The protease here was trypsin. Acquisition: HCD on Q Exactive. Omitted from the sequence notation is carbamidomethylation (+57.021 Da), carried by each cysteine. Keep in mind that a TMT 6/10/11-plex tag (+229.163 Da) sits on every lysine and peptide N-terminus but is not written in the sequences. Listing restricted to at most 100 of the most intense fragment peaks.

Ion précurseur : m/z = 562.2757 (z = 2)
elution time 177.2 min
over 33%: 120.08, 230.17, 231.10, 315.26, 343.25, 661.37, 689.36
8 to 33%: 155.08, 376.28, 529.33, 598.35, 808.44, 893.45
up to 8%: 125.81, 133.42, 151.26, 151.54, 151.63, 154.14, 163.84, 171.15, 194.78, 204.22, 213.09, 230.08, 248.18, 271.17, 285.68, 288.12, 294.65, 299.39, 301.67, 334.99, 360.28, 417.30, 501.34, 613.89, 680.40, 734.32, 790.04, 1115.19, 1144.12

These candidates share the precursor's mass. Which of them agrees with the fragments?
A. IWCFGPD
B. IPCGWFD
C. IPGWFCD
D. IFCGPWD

Option A.

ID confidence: probable
Assigned peaks:
  120.08 imm. F
  155.08 internal GP
  213.09 y2-H2O
  230.17 cleaved tag
  231.10 y2
  288.12 y3
  315.26 a1
  343.25 b1
  501.34 a2
  529.33 b2
  661.37 a3
  689.36 b3
  893.45 b5